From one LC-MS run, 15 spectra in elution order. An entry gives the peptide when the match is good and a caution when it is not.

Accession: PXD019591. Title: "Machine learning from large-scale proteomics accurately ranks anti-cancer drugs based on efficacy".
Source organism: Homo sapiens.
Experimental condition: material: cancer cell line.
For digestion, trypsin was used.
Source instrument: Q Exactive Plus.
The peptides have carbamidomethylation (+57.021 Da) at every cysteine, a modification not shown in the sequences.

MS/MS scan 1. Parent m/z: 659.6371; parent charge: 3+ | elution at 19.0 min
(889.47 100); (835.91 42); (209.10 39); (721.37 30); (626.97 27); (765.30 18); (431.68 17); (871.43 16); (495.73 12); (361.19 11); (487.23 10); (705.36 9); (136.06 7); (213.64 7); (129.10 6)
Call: HASSSPES[+79.9663]PKPAPAPGSHR
Probability: 0.65
Other contenders: HASSS[+79.9663]PESPKPAPAPGSHR - 0.15; HASS[+79.9663]SPESPKPAPAPGSHR - 0.05; another sequence or form - 0.15
Peak annotations for the first candidate: 209.10 [b2]; 361.19 [y7^2]; 431.68 [b9-H3PO4^2]; 495.73 [b10-H3PO4^2]; 626.97 [precursor-H3PO4^3]; 705.36 [y14-H3PO4^2]; 721.37 [y7]; 765.30 [b8-H3PO4]; 835.91 [y17-H3PO4^2]; 871.43 [y18-H3PO4^2]; 889.47 [y9]

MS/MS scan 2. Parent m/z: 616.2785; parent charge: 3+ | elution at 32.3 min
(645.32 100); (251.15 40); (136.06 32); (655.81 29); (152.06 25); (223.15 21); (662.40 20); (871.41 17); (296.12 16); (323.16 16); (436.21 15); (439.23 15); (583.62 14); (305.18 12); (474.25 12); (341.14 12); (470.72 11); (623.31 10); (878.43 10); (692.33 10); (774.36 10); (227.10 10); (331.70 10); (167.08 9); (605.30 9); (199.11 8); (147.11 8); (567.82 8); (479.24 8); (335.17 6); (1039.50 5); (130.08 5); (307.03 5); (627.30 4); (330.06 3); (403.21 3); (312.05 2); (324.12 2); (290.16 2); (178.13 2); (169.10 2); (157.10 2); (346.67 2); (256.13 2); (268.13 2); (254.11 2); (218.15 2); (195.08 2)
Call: HLSTPSSVS[+79.9663]PEPQDSAK
Probability: 0.90
Other contenders: HLSTPSS[+79.9663]VSPEPQDSAK - 0.05
Peak annotations for the first candidate: 130.08 [y1-NH3]; 147.11 [y1]; 199.11 [int. TP]; 218.15 [y2]; 223.15 [a2]; 227.10 [int. PE]; 251.15 [b2]; 305.18 [y3]; 323.16 [y6^2]; 341.14 [int. PQD]; 346.67 [b7-H2O^2]; 436.21 [y8^2]; 439.23 [b4]; 470.72 [y9-H3PO4^2]; 583.62 [precursor-H3PO4^3]; 605.30 [b6-H2O]; 623.31 [b6]; 627.30 [y6-H2O]; 645.32 [y6]; 655.81 [y13-H3PO4^2]; 692.33 [b7-H2O]; 774.36 [y7]; 871.41 [y8]; 878.43 [b9-H3PO4]; 1039.50 [y10-H3PO4]

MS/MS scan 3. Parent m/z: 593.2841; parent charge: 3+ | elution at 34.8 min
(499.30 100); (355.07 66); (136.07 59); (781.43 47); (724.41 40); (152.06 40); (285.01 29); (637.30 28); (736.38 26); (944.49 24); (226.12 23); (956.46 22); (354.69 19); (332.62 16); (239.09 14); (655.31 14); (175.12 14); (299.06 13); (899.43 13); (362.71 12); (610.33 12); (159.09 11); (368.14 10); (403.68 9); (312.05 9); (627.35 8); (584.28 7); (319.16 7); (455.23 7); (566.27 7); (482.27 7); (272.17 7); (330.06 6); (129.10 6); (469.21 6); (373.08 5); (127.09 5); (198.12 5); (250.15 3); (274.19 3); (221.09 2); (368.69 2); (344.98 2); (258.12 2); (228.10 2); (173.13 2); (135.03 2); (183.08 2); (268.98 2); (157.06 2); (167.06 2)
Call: APS[+79.9663]RQDVYGPQPQVR
Probability: 0.99
Peak annotations: 175.12 [y1]; 198.12 [int. PQ-CO]; 226.12 [int. PQ]; 250.15 [y4^2]; 274.19 [y2]; 319.16 [b6-H3PO4^2]; 362.71 [y6^2]; 368.14 [b6^2]; 368.69 [b7-H3PO4^2]; 482.27 [y4-NH3]; 499.30 [y4]; 610.33 [y5-NH3]; 627.35 [y5]; 637.30 [b6-H3PO4]; 724.41 [y6]; 736.38 [b7-H3PO4]; 781.43 [y7]; 899.43 [b8-H3PO4]; 944.49 [y8]; 956.46 [b9-H3PO4]

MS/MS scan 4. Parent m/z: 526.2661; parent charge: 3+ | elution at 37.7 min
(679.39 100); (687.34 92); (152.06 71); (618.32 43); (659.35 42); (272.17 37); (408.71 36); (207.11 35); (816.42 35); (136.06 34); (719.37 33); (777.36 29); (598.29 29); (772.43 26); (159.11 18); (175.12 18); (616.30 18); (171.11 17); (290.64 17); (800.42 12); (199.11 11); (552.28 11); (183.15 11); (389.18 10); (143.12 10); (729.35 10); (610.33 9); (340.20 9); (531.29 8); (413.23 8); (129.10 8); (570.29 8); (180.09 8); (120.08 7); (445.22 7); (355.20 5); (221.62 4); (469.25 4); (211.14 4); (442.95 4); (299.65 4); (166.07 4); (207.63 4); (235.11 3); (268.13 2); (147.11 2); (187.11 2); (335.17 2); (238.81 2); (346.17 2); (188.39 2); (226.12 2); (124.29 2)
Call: RSPTSSAIPLQS[+79.9663]PR
Probability: 0.99
Peak annotations: 175.12 [y1]; 221.62 [b4^2]; 272.17 [y2]; 299.65 [b6-H2O^2]; 335.17 [b7-H2O^2]; 340.20 [y6-H3PO4^2]; 389.18 [y6^2]; 445.22 [y12^3]; 469.25 [y4-H3PO4]; 598.29 [b6-H2O]; 616.30 [b6]; 659.35 [a7]; 679.39 [y6-H3PO4]; 687.34 [b7]; 772.43 [a8]; 777.36 [y6]; 800.42 [b8]

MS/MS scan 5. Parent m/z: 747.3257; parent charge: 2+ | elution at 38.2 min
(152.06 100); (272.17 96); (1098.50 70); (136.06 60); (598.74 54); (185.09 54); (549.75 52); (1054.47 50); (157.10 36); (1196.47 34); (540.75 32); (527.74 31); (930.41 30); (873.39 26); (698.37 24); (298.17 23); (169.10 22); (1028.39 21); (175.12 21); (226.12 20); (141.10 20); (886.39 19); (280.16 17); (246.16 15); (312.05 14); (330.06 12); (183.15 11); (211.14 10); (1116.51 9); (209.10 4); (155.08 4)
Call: SPLPAGPSSCTS[+79.9663]PR
Probability: 0.70
Other contenders: SPLPAGPS[+79.9663]SCTSPR - 0.10; SPLPAGPSS[+79.9663]CTSPR - 0.05; another sequence or form - 0.15
Peak annotations for the first candidate: 141.10 [int. PA-CO]; 155.08 [int. GP]; 157.10 [a2]; 169.10 [int. PA]; 175.12 [y1]; 183.15 [int. PL-CO]; 185.09 [b2]; 211.14 [int. PL]; 226.12 [int. PAG]; 272.17 [y2]; 280.16 [b3-H2O]; 298.17 [b3]; 549.75 [y11-H3PO4^2]; 598.74 [y11^2]; 873.39 [y8-H3PO4]; 930.41 [y9-H3PO4]; 1028.39 [y9]; 1098.50 [y11-H3PO4]; 1196.47 [y11]

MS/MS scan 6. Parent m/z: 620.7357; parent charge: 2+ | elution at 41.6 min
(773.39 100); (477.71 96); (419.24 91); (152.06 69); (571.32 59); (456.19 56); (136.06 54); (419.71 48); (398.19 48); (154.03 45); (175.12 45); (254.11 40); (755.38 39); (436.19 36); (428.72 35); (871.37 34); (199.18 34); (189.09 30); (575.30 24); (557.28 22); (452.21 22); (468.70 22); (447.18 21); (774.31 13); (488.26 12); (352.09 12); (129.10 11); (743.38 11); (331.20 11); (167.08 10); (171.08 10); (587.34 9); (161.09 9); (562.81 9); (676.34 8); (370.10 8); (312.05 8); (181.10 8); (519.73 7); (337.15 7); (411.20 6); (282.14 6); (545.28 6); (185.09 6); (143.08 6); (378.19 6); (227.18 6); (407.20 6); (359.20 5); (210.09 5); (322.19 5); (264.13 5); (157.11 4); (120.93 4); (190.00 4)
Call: STT[+79.9663]PTSS[+79.9663]PFR
Probability: 0.90
Other contenders: STT[+79.9663]PTS[+79.9663]SPFR - 0.05
Peak annotations for the first candidate: 157.11 [y1-H2O]; 161.09 [a2]; 171.08 [b2-H2O]; 175.12 [y1]; 189.09 [b2]; 322.19 [y2]; 352.09 [b3-H2O]; 370.10 [b3]; 419.24 [y3]; 436.19 [y7^2]; 477.71 [y8-H3PO4^2]; 488.26 [y4-H3PO4]; 575.30 [y5-H3PO4]; 676.34 [y6-H3PO4]; 773.39 [y7-H3PO4]; 774.31 [y6]; 871.37 [y7]

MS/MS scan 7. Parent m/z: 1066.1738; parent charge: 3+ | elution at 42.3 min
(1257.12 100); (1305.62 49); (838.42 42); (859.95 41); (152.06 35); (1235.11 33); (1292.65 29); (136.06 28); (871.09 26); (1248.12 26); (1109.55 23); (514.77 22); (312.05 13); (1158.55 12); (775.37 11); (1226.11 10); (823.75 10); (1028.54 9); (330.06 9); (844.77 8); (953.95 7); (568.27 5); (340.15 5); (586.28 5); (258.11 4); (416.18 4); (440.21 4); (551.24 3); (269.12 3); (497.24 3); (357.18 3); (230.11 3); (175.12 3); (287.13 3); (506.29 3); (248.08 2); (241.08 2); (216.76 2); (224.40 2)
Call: GTQEVAPPTPLTPTSHTANTS[+79.9663]PRPVSGMER
Probability: 0.65
Other contenders: GTQEVAPPTPLTPTS[+79.9663]HTANTSPRPVSGMER - 0.10; another sequence or form - 0.25
Peak annotations for the first candidate: 175.12 [y1]; 269.12 [b3-H2O]; 287.13 [b3]; 357.18 [int. QEV]; 416.18 [b4]; 497.24 [b5-H2O]; 506.29 [int. PPTPL]; 514.77 [y9^2]; 568.27 [b6-H2O]; 586.28 [b6]; 775.37 [y7]; 1109.55 [y21-H3PO4^2]; 1158.55 [y21^2]; 1257.12 [y24-H3PO4^2]; 1292.65 [y25-H3PO4^2]

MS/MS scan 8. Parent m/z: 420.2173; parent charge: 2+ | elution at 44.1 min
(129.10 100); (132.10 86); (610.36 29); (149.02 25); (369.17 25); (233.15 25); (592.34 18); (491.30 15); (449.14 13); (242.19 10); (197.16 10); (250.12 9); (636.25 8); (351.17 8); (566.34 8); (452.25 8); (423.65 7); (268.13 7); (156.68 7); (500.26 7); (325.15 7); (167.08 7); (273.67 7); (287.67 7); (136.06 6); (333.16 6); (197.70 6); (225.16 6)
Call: KLPS[+79.9663]TTL
Probability: 0.80
Other contenders: KLPST[+79.9663]TL - 0.15
Peak annotations for the first candidate: 132.10 [y1]; 225.16 [b2-NH3]; 233.15 [y2]; 242.19 [b2]; 500.26 [y5-H3PO4]; 610.36 [b6-H3PO4]

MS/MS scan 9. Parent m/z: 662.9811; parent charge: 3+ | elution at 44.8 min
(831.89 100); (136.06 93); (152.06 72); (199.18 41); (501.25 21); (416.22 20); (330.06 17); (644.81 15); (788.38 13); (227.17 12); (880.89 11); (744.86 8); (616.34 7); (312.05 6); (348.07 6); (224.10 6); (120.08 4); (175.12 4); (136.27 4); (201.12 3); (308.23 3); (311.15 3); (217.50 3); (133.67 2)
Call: LLSSSLTADCSLRS[+79.9663]PSGR
Probability: 0.75
Other contenders: LLSSSLTADCS[+79.9663]LRSPSGR - 0.15; another sequence or form - 0.10
Peak annotations for the first candidate: 175.12 [y1]; 199.18 [a2]; 201.12 [int. LS]; 227.17 [b2]; 416.22 [y4]; 501.25 [y9-H3PO4^2]; 644.81 [y12-H3PO4^2]; 744.86 [y14-H3PO4^2]; 788.38 [y15-H3PO4^2]; 831.89 [y16-H3PO4^2]; 880.89 [y16^2]

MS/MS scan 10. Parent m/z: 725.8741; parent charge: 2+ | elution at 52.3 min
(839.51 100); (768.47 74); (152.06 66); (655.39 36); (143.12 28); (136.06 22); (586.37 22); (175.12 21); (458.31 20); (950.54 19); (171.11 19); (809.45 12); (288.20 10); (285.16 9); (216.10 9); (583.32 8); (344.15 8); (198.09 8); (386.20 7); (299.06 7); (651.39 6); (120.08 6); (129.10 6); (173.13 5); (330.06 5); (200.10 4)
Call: AVNTQALS[+79.9663]GAGILR
Probability: 0.99
Peak annotations: 143.12 [a2]; 171.11 [b2]; 175.12 [y1]; 198.09 [int. NT-H2O]; 200.10 [int. QA]; 216.10 [int. NT]; 285.16 [b3]; 288.20 [y2]; 386.20 [b4]; 458.31 [y4]; 586.37 [y6]; 655.39 [y7-H3PO4]; 768.47 [y8-H3PO4]; 839.51 [y9-H3PO4]

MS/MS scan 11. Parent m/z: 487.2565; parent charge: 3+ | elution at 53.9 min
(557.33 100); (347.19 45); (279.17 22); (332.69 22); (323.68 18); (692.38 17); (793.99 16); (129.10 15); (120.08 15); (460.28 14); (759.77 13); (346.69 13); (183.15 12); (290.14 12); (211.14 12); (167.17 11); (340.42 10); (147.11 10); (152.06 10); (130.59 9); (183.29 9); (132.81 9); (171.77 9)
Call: S[+79.9663]LTAHSLLPLAEK
Probability: 0.50
Other contenders: SLTAHS[+79.9663]LLPLAEK - 0.30; SLT[+79.9663]AHSLLPLAEK - 0.15
Peak annotations for the first candidate: 129.10 [y1-H2O]; 147.11 [y1]; 183.15 [int. LP-CO]; 211.14 [int. LP]; 279.17 [y5^2]; 290.14 [b6-H3PO4^2]; 346.69 [b7-H3PO4^2]; 347.19 [y3]; 460.28 [y4]; 557.33 [y5]; 692.38 [b7-H3PO4]

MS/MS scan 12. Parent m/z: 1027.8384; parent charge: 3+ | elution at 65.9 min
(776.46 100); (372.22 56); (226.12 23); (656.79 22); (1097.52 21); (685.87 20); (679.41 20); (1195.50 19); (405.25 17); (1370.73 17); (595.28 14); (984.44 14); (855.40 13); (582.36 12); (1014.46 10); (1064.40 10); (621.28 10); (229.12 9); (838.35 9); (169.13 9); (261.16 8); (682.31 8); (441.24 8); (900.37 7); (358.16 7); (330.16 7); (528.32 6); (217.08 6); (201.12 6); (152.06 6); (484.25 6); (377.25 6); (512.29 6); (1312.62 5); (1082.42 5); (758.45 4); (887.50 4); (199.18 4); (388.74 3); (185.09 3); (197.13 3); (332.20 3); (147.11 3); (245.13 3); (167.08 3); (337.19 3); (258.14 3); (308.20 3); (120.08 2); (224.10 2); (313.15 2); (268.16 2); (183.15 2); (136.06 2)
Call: LFAPVPFPSGSTEDVS[+79.9663]PSGPQQPPPLPQK
Probability: 0.60
Other contenders: LFAPVPFPSGS[+79.9663]TEDVSPSGPQQPPPLPQK - 0.10; LFAPVPFPS[+79.9663]GSTEDVSPSGPQQPPPLPQK - 0.10; LFAPVPFPSGST[+79.9663]EDVSPSGPQQPPPLPQK - 0.05
Peak annotations for the first candidate: 120.08 [F immonium]; 147.11 [y1]; 167.08 [int. PS-H2O]; 169.13 [int. PV-CO]; 185.09 [int. PS]; 197.13 [int. PV]; 226.12 [int. PQ]; 245.13 [int. PF]; 258.14 [y2-NH3]; 261.16 [b2]; 268.16 [int. APV]; 308.20 [int. PPL]; 332.20 [b3]; 372.22 [y3]; 388.74 [y7^2]; 405.25 [int. PPPL]; 528.32 [b5]; 582.36 [y5]; 595.28 [int. PSGPQQ]; 679.41 [y6]; 685.87 [y13^2]; 776.46 [y7]; 887.50 [y8-NH3]; 1370.73 [y13]

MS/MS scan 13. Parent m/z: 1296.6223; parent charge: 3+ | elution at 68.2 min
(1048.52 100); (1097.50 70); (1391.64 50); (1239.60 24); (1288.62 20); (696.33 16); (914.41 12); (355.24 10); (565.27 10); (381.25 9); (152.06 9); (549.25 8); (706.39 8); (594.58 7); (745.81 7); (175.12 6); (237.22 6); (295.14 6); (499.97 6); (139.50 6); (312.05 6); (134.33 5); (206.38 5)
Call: ENSGSSSIGIPIAVPTPSPPTIGPAAPGS[+79.9663]APGSQYGTMTR
Probability: 0.60
Other contenders: another sequence or form - 0.40
Peak annotations: 175.12 [y1]; 381.25 [int. IGIP]; 549.25 [y10^2]; 565.27 [y5]; 696.33 [y14-H3PO4^2]; 914.41 [b10-H2O]; 1048.52 [y22-H3PO4^2]; 1097.50 [y10]; 1239.60 [y26-H3PO4^2]; 1288.62 [y26^2]; 1391.64 [y14-H3PO4]

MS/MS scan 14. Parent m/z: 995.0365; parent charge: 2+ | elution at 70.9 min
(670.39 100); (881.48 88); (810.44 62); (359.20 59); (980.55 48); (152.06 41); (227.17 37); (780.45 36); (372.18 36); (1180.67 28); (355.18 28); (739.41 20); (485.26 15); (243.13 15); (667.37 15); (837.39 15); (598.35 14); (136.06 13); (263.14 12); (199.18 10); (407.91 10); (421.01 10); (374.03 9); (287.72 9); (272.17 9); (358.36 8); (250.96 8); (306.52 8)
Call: IIIEELSLVAAS[+79.9663]PTLSPR
Probability: 0.99
Peak annotations: 199.18 [a2]; 227.17 [b2]; 243.13 [int. IE]; 272.17 [y2]; 359.20 [y3]; 372.18 [int. IEE]; 485.26 [int. IIEE]; 598.35 [b5]; 670.39 [y6]; 739.41 [y7-H3PO4]; 780.45 [b7-H2O]; 810.44 [y8-H3PO4]; 837.39 [y7]; 881.48 [y9-H3PO4]; 980.55 [y10-H3PO4]; 1180.67 [y12-H3PO4]

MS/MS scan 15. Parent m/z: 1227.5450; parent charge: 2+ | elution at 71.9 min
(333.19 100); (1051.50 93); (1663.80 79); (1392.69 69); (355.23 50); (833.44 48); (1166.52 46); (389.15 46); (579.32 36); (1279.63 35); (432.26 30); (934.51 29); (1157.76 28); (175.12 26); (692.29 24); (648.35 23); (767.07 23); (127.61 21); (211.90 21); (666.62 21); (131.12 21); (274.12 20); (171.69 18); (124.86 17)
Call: LCDFGVSGQLIDSMANS[+79.9663]FVGTR
Probability: 0.95
Peak annotations: 175.12 [y1]; 274.12 [b2]; 333.19 [y3]; 389.15 [b3]; 432.26 [y4]; 579.32 [y5]; 648.35 [y6-H3PO4]; 692.29 [b6]; 833.44 [y8-H3PO4]; 1051.50 [y10-H3PO4]; 1166.52 [y11-H3PO4]; 1279.63 [y12-H3PO4]; 1392.69 [y13-H3PO4]